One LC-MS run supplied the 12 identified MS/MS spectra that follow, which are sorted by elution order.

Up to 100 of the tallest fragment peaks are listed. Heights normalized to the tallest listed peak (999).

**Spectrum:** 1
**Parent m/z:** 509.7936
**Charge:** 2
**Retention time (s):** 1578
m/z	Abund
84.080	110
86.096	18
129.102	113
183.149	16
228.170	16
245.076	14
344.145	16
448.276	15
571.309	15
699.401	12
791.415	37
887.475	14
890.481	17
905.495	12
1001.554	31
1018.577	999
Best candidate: KVDEVKSTI
Probability: 90%
Matched peaks:
  84.080 immonium K-NH3
  86.096 immonium L/I
  228.170 b2
  448.276 y4
  571.309 b5
  699.401 b6
  791.415 y7
  887.475 b8
  890.481 y8
  1018.577 precursor

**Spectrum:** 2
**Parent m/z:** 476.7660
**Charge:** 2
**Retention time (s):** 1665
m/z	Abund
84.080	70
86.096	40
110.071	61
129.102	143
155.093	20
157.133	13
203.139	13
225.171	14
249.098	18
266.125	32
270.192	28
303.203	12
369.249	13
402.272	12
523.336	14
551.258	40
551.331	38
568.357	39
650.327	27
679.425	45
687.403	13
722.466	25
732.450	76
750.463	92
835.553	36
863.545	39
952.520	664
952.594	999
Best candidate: HQIGDVKGV
Probability: 90%
Matched peaks:
  84.080 immonium K-NH3
  86.096 immonium L/I
  110.071 immonium H
  249.098 b2-NH3
  266.125 b2
  303.203 y3
  402.272 y4
  551.258 b5
  650.327 b6
  687.403 y7
  952.520 precursor

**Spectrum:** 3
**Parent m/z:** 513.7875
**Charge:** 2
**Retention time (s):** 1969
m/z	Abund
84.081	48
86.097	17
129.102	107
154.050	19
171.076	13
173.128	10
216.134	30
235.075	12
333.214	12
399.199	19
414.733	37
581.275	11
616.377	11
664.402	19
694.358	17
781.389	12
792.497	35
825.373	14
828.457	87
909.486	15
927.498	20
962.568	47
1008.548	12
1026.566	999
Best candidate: SM(ox)KAFISKV
Probability: 90%
Matched peaks:
  84.081 immonium K-NH3
  86.097 immonium L/I
  171.076 b2-CH4SO
  235.075 b2
  333.214 y3
  581.275 b5
  664.402 y6
  694.358 b6
  781.389 b7
  792.497 y7
  909.486 b8
  1026.566 precursor

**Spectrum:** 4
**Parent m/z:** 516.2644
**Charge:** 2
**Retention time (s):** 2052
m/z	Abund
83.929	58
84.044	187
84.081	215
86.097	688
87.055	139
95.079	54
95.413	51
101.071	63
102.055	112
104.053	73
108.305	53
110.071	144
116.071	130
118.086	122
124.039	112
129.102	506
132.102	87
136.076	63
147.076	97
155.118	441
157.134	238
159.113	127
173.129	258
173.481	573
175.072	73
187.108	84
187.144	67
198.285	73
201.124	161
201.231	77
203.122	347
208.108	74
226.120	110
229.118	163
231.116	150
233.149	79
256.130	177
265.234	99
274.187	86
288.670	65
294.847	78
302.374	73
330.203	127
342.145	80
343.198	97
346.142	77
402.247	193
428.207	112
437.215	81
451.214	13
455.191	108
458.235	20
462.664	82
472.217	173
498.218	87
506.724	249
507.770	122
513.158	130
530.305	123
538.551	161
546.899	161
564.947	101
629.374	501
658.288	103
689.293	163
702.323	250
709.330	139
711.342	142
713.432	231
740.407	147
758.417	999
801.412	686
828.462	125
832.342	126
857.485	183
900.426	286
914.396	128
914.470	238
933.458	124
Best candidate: VMDNKNPTI
Probability: 95%
Matched peaks:
  84.081 immonium K-NH3
  86.097 immonium L/I
  87.055 immonium N
  104.053 immonium M
  132.102 y1
  203.122 a2
  231.116 b2
  233.149 y2
  330.203 y3
  346.142 b3
  472.217 internal DNKN
  702.323 b6
  801.412 y7
  900.426 b8

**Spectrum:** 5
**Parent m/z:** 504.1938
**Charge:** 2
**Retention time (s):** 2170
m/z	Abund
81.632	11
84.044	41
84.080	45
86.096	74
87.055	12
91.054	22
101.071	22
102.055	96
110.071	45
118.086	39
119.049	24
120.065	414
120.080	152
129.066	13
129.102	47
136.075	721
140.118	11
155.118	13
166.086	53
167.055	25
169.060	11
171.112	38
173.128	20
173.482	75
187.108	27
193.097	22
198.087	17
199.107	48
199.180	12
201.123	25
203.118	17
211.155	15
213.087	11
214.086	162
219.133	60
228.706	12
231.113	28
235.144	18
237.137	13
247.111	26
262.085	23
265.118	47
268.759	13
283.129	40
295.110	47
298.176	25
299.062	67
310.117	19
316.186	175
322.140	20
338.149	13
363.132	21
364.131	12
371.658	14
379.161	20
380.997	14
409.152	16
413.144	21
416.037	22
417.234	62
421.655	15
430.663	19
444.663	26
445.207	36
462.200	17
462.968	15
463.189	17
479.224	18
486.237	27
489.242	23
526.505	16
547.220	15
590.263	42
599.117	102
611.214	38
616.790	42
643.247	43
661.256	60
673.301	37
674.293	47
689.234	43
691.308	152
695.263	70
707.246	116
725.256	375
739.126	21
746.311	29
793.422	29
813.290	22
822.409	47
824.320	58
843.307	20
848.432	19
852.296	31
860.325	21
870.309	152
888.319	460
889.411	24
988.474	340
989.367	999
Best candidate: FM(ox)GGSDGGYT
Probability: 99%
Matched peaks:
  102.055 y1-H2O
  120.065 y1
  120.080 immonium F
  136.075 immonium Y
  231.113 b2-CH4SO
  262.085 internal M(ox)GG
  265.118 y2-H2O
  283.129 y2
  295.110 b2
  322.140 y3-H2O
  379.161 y4-H2O
  409.152 b4
  611.214 b6
  661.256 b8-CH4SO
  695.263 y8-H2O
  707.246 b8-H2O
  725.256 b8
  824.320 b9-CH4SO
  860.325 a9
  870.309 b9-H2O
  888.319 b9

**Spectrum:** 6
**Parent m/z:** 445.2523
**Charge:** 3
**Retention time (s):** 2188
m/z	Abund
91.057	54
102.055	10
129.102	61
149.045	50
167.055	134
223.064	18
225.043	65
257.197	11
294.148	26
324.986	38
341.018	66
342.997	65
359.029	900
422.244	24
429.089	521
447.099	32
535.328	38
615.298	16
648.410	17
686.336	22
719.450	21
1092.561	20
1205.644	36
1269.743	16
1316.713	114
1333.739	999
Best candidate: KLDEEALLKKM(ox)
Probability: 90%
Matched peaks:
  102.055 immonium E
  294.148 y2
  422.244 y3
  535.328 y4
  615.298 b5
  648.410 y5
  686.336 b6
  719.450 y6
  1092.561 y9
  1205.644 y10
  1333.739 precursor

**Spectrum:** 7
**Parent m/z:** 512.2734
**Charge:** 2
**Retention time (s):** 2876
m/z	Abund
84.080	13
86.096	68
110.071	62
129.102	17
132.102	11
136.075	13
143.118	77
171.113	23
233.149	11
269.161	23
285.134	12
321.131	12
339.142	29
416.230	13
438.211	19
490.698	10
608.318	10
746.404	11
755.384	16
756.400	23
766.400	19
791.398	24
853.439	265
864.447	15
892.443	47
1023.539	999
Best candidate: AVSNHVFHL
Probability: 99%
Matched peaks:
  86.096 immonium L/I
  110.071 immonium H
  132.102 y1
  143.118 a2
  171.113 b2
  269.161 y2
  321.131 internal SNH-H2O
  339.142 internal SNH
  416.230 y3
  438.211 b8-NH3++
  608.318 b6
  755.384 b7
  766.400 y6
  853.439 y7
  864.447 a8
  892.443 b8
  1023.539 precursor

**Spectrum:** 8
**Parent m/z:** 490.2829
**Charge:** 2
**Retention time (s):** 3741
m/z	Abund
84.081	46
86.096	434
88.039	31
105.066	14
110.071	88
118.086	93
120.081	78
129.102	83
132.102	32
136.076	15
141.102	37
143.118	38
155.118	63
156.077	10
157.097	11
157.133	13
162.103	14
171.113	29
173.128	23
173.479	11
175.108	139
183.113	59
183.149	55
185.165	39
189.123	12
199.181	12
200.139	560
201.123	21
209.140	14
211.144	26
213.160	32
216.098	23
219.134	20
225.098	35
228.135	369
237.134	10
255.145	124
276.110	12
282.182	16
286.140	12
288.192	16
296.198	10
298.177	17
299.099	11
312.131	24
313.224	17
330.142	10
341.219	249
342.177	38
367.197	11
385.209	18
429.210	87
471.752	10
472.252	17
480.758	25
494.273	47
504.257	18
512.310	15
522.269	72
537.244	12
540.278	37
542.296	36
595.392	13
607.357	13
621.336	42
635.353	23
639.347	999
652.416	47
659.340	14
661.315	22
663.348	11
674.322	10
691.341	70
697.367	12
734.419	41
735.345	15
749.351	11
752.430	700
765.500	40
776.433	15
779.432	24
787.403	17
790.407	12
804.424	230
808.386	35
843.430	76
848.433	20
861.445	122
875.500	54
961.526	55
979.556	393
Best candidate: NILPISSHV
Probability: 99%
Matched peaks:
  86.096 immonium L/I
  110.071 immonium H
  118.086 y1
  173.128 internal IS-CO
  183.113 internal IS-H2O
  183.149 internal LP-CO
  200.139 a2
  201.123 internal IS
  211.144 internal LP
  225.098 internal SH
  228.135 b2
  237.134 y2-H2O
  255.145 y2
  298.177 internal PIS
  312.131 internal SSH
  313.224 a3
  341.219 b3
  342.177 y3
  385.209 internal PISS
  429.210 y4
  522.269 internal PISSH
  542.296 y5
  621.336 y6-H2O
  639.347 y6
  734.419 y7-H2O
  752.430 y7
  979.556 precursor

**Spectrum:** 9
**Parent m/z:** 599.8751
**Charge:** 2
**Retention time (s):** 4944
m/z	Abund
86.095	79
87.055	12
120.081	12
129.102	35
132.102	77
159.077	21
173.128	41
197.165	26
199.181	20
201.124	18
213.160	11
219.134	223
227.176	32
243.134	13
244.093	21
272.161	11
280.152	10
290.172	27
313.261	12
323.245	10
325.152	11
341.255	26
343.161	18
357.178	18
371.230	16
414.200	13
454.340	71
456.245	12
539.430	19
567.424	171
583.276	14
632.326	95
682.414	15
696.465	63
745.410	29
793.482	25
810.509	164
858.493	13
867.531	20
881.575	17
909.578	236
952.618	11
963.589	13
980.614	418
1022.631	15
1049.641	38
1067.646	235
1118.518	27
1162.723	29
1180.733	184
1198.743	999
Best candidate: KVLLIENVASL
Probability: 99%
Matched peaks:
  86.095 immonium L/I
  87.055 immonium N
  132.102 y1
  159.077 internal AS
  199.181 internal LL-CO
  201.124 y2-H2O
  213.160 internal VL
  219.134 y2
  227.176 internal LL
  243.134 internal IE
  244.093 internal EN
  272.161 y3-H2O
  290.172 y3
  313.261 a3
  323.245 b3-H2O
  325.152 internal ENV-H2O
  341.255 b3
  343.161 internal ENV
  357.178 internal IEN
  371.230 y4-H2O
  414.200 internal ENVA
  454.340 b4
  456.245 internal IENV
  539.430 a5
  567.424 b5
  632.326 y6
  696.465 b6
  745.410 y7
  793.482 b7-NH3
  810.509 b7
  858.493 y8
  909.578 b8
  952.618 a9
  963.589 b9-NH3
  980.614 b9
  1049.641 b10-H2O
  1067.646 b10
  1198.743 precursor

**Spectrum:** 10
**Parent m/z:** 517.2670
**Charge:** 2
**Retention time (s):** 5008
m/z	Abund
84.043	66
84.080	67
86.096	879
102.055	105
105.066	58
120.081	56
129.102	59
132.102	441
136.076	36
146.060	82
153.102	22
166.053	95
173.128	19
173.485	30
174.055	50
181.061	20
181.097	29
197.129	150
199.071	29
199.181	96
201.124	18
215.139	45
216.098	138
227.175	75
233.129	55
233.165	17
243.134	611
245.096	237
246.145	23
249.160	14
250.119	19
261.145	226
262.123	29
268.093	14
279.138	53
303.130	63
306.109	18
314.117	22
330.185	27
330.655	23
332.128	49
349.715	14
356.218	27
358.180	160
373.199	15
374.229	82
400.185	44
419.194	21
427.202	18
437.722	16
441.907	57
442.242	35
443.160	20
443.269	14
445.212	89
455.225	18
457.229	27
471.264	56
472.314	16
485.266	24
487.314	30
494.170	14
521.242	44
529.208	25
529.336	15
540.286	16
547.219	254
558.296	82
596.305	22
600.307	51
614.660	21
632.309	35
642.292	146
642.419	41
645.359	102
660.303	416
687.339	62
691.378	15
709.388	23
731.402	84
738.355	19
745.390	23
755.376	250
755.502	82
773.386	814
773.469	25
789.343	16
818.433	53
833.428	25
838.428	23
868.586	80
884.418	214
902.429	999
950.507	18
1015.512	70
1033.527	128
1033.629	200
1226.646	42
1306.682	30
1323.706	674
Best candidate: SQSPM(ox)LLEL
Probability: 99%
Matched peaks:
  84.043 immonium E-H2O
  86.096 immonium L/I
  102.055 immonium E
  132.102 y1
  199.071 b2-NH3
  199.181 internal LL-CO
  216.098 b2
  227.175 internal LL
  243.134 y2-H2O
  245.096 internal PM(ox)
  261.145 y2
  303.130 b3
  314.117 internal SPM(ox)-H2O
  332.128 internal SPM(ox)
  356.218 y3-H2O
  358.180 internal PM(ox)L
  374.229 y3
  400.185 b4
  445.212 internal SPM(ox)L
  471.264 internal PM(ox)LL
  485.266 precursor-CH4SO++
  487.314 y4
  529.208 b5-H2O
  547.219 b5
  596.305 b6-CH4SO
  600.307 internal PM(ox)LLE
  632.309 a6
  642.292 b6-H2O
  660.303 b6
  709.388 b7-CH4SO
  731.402 y6
  745.390 a7
  755.376 b7-H2O
  773.386 b7
  818.433 y7
  838.428 b8-CH4SO
  884.418 b8-H2O
  902.429 b8
  1033.527 precursor

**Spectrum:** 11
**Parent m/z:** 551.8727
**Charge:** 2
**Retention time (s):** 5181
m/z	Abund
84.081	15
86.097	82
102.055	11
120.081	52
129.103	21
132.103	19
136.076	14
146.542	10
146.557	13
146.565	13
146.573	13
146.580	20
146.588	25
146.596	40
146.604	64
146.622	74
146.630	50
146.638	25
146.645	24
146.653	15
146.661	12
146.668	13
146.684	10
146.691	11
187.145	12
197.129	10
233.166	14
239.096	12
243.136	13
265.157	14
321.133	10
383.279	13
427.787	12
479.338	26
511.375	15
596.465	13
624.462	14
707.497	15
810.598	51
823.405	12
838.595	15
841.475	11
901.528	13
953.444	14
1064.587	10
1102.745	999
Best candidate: RILKLTLFV
Probability: 90%
Matched peaks:
  84.081 immonium K-NH3
  86.097 immonium L/I
  120.081 immonium F
  265.157 y2
  383.279 b3
  511.375 b4
  596.465 a5
  624.462 b5
  707.497 b6-H2O
  810.598 a7
  838.595 b7
  1102.745 precursor

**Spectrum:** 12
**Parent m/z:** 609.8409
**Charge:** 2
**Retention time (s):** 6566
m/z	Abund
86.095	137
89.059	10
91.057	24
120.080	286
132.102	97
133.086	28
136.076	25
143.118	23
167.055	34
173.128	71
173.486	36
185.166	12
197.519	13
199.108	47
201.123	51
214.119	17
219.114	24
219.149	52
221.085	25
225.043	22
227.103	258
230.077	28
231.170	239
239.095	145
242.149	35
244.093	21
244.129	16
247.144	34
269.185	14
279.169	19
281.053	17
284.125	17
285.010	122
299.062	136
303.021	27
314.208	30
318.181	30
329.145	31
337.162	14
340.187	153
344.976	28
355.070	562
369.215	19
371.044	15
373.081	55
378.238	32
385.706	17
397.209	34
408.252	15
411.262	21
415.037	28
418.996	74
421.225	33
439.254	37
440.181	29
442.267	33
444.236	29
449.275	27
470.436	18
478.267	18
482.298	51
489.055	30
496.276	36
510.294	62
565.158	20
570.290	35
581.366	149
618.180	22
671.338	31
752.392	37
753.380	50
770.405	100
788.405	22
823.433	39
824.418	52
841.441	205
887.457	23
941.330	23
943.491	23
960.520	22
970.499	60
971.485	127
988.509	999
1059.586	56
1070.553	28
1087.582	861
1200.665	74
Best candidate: SLLQDNVAFVL
Probability: 99%
Matched peaks:
  86.095 immonium L/I
  120.080 immonium F
  132.102 y1
  173.128 a2
  201.123 b2
  214.119 internal NV
  219.114 internal AF
  219.149 internal FV-CO
  230.077 internal DN
  231.170 y2
  242.149 internal LQ
  244.093 internal QD
  247.144 internal FV
  314.208 b3
  318.181 internal VAF
  329.145 internal DNV
  378.238 y3
  442.267 b4
  449.275 y4
  671.338 b6
  752.392 b7-H2O
  753.380 b7-NH3
  770.405 b7
  823.433 b8-H2O
  824.418 b8-NH3
  841.441 b8
  887.457 y8-H2O
  960.520 a9
  970.499 b9-H2O
  971.485 b9-NH3
  988.509 b9
  1059.586 a10
  1070.553 b10-NH3
  1087.582 b10

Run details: Sampled organism(s): Homo sapiens. Peptides analyzed as is, no protease digest. Acquired on Orbitrap Fusion.